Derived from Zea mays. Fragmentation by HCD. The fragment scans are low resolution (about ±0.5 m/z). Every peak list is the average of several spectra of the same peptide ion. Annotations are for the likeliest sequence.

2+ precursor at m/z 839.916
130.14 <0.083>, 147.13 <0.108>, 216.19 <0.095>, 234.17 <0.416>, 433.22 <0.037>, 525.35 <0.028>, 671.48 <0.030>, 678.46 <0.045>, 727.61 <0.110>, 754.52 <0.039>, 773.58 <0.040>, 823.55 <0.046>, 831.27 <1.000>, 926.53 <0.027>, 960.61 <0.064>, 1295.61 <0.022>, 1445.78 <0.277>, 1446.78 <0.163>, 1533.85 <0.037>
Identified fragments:
831.27,p-H2O++
234.17,y2
1445.78,b13
1446.78,b13 M+1
147.13,y1
216.19,y2-H2O
130.14,y1-NH3
754.52,b7-H2O
433.22,y4-NH3
1533.85,y14-NH3
671.48,b6
Suggested sequence: QRELSGTLQSETDSK
Probability: 0.60